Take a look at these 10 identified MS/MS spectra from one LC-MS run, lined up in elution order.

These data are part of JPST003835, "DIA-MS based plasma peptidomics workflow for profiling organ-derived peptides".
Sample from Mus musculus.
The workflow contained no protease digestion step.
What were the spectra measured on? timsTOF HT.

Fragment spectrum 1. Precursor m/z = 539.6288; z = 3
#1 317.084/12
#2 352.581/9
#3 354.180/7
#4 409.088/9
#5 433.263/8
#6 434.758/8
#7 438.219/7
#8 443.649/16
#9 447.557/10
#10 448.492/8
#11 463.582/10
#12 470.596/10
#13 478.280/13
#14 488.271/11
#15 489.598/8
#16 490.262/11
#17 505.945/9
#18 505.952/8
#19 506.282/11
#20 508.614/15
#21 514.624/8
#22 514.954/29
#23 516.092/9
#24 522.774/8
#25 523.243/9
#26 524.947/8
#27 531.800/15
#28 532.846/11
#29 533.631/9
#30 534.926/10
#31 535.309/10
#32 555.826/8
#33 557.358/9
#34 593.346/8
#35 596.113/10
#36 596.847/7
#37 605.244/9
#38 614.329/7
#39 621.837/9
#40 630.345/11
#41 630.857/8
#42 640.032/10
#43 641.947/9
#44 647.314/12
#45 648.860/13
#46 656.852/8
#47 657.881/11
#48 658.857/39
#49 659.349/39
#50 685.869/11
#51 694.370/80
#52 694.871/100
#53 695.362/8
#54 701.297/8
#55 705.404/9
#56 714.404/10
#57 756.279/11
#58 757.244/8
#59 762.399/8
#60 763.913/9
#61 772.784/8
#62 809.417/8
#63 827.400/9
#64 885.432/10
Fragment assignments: {"522.774": "y10++", "658.857": "y13++", "694.370": "y14++", "505.945": "y15+++", "630.345": "b7", "621.837": "y12-NH3++", "648.860": "b13-NH3++", "705.404": "b14-NH3++", "533.631": "parent-H2O+++", "506.282": "y15+++ iso1", "694.871": "y14++ iso1"}
Candidate: TKAGSKGGNLRDKLDG (90%)
Modifications: none
Precursor mass error: +0.2 ppm
Matched intensity: 35%
Precursor neutral mass: 1615.865 Da

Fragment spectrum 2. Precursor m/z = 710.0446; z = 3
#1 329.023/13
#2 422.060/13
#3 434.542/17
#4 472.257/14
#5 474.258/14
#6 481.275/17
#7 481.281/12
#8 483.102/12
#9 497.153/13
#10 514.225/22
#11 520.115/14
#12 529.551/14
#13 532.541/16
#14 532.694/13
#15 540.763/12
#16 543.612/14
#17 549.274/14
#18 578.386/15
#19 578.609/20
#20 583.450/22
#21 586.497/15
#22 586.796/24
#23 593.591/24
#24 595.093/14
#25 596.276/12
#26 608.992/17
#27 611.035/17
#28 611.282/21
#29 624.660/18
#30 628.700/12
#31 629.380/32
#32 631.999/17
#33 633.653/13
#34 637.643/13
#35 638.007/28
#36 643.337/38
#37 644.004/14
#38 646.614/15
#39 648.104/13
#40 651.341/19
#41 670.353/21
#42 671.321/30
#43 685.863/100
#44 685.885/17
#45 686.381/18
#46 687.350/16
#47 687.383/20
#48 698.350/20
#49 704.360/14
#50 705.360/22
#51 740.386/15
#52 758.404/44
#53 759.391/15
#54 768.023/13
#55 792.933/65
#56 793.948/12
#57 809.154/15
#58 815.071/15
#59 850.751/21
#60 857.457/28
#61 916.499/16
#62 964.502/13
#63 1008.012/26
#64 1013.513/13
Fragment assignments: {"670.353": "y6", "685.863": "y13++", "792.933": "y15++", "964.502": "y18++", "643.337": "y18+++", "1008.012": "y19++", "758.404": "b7", "740.386": "b7-H2O", "704.360": "parent-NH3+++", "481.275": "PPSAK internal"}
Candidate: ISSQQTIPPSAKYGGRHTVT (90%)
Modifications: none
Precursor mass error: +2.2 ppm
Matched intensity: 28%
Precursor neutral mass: 2127.112 Da

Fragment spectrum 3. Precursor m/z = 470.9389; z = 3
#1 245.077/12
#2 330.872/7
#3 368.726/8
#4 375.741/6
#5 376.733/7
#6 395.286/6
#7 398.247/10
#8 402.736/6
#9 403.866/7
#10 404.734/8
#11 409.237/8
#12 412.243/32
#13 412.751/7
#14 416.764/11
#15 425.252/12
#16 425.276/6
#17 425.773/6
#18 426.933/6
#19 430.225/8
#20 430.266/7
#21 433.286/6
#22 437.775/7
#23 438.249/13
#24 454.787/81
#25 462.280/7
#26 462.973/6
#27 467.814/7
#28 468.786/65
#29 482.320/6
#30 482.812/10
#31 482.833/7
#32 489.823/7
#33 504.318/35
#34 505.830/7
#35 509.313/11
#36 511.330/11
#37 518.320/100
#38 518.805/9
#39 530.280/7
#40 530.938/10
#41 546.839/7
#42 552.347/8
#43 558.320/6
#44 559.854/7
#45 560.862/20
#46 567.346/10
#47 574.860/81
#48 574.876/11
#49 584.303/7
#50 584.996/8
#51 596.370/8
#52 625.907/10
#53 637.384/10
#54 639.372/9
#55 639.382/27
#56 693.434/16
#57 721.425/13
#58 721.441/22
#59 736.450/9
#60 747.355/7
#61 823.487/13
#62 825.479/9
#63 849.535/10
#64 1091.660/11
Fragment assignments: {"823.487": "b8", "412.243": "b8++", "468.786": "b9++", "518.320": "b10++", "574.860": "b11++", "639.382": "b12++", "245.077": "y2-H2O", "509.313": "b10-H2O++", "438.249": "KTAH internal"}
Candidate: SVKAKTAHIVLED (90%)
Modifications: none
Precursor mass error: +5.0 ppm
Matched intensity: 38%
Precursor neutral mass: 1409.795 Da

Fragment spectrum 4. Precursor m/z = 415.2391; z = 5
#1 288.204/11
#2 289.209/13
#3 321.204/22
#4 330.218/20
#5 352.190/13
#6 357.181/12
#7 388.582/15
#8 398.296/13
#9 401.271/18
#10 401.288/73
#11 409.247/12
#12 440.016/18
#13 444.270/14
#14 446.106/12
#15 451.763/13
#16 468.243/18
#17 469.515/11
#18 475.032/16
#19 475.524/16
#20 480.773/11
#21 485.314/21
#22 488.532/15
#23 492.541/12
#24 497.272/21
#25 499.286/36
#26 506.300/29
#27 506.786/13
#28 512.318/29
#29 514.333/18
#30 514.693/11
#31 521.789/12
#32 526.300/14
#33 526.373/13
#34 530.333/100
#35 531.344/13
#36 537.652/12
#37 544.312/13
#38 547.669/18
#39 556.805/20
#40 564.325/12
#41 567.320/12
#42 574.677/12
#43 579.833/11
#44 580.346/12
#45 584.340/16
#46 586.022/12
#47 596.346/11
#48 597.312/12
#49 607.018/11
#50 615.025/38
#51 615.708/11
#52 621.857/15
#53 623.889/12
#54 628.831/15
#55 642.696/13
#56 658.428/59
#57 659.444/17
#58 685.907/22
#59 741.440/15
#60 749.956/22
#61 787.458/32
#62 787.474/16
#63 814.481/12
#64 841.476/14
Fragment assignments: {"288.204": "y2", "401.288": "y3", "530.333": "y4", "658.428": "y5", "787.474": "y6", "621.857": "y10++", "685.907": "y11++", "749.956": "y12++", "814.481": "y13++", "586.022": "y14+++", "615.025": "y15+++", "512.318": "y4-H2O", "321.204": "y5-NH3++", "499.286": "y8-NH3++", "556.805": "y9-NH3++", "741.440": "y12-NH3++", "357.181": "LDQ internal", "485.314": "KKLD internal"}
Candidate: SAASKEKKLDQVEKELLR (99%)
Modifications: none
Precursor mass error: -2.2 ppm
Matched intensity: 44%
Precursor neutral mass: 2071.159 Da

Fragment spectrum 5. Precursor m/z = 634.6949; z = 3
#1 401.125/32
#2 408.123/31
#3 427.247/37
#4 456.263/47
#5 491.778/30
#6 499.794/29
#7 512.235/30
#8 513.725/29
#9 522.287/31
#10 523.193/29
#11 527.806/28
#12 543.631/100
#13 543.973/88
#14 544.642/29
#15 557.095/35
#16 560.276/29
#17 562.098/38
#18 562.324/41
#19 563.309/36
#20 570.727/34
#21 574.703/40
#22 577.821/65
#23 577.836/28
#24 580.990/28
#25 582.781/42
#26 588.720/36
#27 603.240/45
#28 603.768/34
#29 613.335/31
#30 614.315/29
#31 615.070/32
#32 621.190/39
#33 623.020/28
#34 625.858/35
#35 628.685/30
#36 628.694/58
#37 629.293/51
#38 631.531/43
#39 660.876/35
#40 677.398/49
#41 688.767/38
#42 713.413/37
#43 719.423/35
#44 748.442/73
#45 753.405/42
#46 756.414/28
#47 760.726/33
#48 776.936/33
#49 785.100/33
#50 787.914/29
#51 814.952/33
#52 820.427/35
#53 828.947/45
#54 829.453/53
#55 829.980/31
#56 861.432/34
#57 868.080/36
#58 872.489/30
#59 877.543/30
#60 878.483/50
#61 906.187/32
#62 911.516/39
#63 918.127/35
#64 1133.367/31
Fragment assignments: {"677.398": "y6", "748.442": "y7", "872.489": "y15++", "719.423": "b6", "577.821": "b10++", "613.335": "b11++", "828.947": "b15++", "878.483": "b16++", "660.876": "b12-H2O++", "820.427": "b15-NH3++", "628.685": "parent-H2O+++", "829.453": "b15++ iso1"}
Candidate: GTLRYKGYSKALNGFVK (90%)
Modifications: none
Precursor mass error: +5.5 ppm
Matched intensity: 22%
Precursor neutral mass: 1901.063 Da

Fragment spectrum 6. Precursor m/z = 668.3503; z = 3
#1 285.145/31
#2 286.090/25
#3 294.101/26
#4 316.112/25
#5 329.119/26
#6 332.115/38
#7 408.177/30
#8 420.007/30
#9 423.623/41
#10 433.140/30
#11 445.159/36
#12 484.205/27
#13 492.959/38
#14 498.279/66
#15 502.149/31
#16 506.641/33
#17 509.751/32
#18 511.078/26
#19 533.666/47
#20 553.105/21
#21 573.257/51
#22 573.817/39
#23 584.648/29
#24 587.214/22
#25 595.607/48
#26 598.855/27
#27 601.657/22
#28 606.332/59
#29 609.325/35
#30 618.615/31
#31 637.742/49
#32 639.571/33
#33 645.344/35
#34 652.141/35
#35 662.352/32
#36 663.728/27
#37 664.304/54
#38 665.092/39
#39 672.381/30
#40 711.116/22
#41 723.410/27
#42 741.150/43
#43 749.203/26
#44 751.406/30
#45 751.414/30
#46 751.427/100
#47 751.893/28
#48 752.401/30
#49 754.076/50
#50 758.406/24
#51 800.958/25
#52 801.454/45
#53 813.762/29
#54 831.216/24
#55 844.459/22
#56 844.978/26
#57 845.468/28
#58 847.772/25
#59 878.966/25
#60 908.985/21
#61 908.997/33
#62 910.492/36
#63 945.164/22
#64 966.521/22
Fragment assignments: {"672.381": "y11++", "751.414": "y13++", "800.958": "y14++", "844.459": "y15++", "908.985": "y16++", "966.521": "y17++", "316.112": "b3", "878.966": "b16++", "484.205": "b5-H2O", "662.352": "parent-H2O+++", "801.454": "y14++ iso1"}
Candidate: ADESVGTMGNRLQRIKVE (90%)
Modifications: none
Precursor mass error: +1.2 ppm
Matched intensity: 14%
Precursor neutral mass: 2002.029 Da

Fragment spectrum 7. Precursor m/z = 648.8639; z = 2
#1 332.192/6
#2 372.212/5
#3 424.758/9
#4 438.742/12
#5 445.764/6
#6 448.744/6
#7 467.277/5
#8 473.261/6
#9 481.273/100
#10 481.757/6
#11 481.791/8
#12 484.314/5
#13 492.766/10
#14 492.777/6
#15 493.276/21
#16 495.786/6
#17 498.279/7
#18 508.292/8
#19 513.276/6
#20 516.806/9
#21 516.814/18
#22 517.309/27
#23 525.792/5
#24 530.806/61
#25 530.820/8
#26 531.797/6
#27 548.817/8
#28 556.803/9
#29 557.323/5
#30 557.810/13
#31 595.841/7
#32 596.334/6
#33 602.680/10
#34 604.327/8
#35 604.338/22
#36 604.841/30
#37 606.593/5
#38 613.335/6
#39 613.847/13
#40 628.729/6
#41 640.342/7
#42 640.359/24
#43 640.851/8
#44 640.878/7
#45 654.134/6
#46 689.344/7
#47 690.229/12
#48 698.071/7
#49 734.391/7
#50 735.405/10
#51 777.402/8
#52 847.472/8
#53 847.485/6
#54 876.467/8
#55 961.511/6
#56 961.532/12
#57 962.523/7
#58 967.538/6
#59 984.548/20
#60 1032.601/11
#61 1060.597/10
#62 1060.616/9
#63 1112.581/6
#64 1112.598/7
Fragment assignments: {"734.391": "y6", "984.548": "y8", "492.777": "y8++", "1112.598": "y10", "556.803": "y10++", "613.335": "y11++", "847.485": "b8", "961.532": "b9", "481.273": "b9++", "1060.597": "b10", "530.806": "b10++", "604.338": "b11++", "604.841": "y11-NH3++", "1032.601": "a10", "640.342": "parent-NH3++", "498.279": "RQNV internal"}
Candidate: ALGAHLRQNVFA (99%)
Modifications: none
Precursor mass error: +2.6 ppm
Matched intensity: 44%
Precursor neutral mass: 1295.713 Da

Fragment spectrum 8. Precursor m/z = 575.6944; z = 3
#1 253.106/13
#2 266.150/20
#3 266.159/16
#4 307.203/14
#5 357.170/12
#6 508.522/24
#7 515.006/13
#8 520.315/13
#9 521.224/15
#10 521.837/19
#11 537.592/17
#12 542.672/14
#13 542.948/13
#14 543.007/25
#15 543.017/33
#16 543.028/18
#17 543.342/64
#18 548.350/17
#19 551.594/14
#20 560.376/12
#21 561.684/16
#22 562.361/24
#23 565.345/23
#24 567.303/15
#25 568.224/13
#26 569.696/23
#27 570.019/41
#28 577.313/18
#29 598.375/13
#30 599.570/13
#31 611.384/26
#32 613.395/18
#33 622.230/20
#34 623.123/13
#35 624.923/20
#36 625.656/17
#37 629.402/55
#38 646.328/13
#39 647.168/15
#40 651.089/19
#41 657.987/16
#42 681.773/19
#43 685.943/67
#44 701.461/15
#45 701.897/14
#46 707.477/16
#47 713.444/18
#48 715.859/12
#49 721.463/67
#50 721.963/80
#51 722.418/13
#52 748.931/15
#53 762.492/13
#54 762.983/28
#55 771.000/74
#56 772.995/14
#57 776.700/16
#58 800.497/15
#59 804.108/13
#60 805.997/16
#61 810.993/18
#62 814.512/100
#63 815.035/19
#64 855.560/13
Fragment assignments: {"521.837": "y8++", "629.402": "y10++", "685.943": "y11++", "721.463": "y12++", "771.000": "y13++", "814.512": "y14++", "543.342": "y14+++", "805.997": "y14-NH3++", "266.150": "b3-H2O", "721.963": "b13-H2O++", "569.696": "parent-H2O+++", "570.019": "parent-NH3+++"}
Candidate: PSVALKSPRLRRVFV (99%)
Modifications: none
Precursor mass error: +2.3 ppm
Matched intensity: 42%
Precursor neutral mass: 1724.061 Da

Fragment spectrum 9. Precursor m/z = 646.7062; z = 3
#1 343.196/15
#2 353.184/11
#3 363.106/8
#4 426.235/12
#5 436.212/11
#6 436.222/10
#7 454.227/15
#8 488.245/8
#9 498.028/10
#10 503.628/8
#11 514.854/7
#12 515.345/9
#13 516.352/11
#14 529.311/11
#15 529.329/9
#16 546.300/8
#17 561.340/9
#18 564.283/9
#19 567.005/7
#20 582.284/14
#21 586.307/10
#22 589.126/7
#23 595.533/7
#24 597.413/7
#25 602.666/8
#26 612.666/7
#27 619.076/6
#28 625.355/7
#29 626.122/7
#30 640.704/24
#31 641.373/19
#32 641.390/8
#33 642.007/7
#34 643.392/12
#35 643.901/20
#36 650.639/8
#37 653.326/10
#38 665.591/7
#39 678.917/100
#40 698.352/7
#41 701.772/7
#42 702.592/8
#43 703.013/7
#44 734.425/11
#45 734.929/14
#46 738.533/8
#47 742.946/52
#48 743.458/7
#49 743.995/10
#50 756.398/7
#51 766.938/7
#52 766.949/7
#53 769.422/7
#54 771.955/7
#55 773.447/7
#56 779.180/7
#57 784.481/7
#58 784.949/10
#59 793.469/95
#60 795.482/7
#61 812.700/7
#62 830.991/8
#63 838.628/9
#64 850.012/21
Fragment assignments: {"516.352": "y5", "514.854": "y10++", "643.392": "y12++", "678.917": "y13++", "742.946": "y14++", "793.469": "y15++", "850.012": "y16++", "353.184": "b3", "454.227": "b4", "582.284": "b5", "653.326": "b6", "734.425": "y14-NH3++", "784.949": "y15-NH3++", "436.222": "b4-H2O", "564.283": "b5-H2O", "426.235": "a4", "640.704": "parent-H2O+++", "343.196": "QLT internal", "734.929": "y14-NH3++ iso1"}
Candidate: (pyro)-QQLTQAQEALKSLGALKK (90%)
Modifications: cyclisation to pyroglutamate on the N-terminus
Precursor mass error: +1.1 ppm
Matched intensity: 55%
Precursor neutral mass: 1937.097 Da

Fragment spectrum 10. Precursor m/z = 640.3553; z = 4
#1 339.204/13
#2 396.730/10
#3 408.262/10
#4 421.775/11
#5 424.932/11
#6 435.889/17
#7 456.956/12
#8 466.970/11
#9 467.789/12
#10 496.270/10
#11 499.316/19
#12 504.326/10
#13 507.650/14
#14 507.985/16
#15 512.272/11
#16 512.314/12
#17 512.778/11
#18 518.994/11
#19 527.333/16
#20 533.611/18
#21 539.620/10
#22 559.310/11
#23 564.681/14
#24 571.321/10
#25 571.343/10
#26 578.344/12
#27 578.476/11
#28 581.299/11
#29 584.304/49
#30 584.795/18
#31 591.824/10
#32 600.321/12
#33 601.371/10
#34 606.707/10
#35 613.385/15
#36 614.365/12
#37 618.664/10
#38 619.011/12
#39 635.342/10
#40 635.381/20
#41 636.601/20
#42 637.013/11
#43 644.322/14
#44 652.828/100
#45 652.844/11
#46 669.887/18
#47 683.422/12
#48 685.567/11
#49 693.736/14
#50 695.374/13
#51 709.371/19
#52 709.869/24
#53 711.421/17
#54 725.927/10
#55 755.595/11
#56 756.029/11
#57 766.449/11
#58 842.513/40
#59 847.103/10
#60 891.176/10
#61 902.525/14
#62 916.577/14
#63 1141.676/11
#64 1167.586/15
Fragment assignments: {"504.326": "y4", "842.513": "y7", "1141.676": "y10", "571.343": "y10++", "396.730": "b8++", "1167.586": "b11", "584.304": "b11++", "652.828": "b12++", "709.371": "b13++", "644.322": "b12-NH3++", "339.204": "PLQ internal", "711.421": "PLQKML internal", "709.869": "b13++ iso1"}
Candidate: GSHGARLLYPDHIPTTPLQKMLL (90%)
Modifications: none
Precursor mass error: +3.2 ppm
Matched intensity: 34%
Precursor neutral mass: 2557.392 Da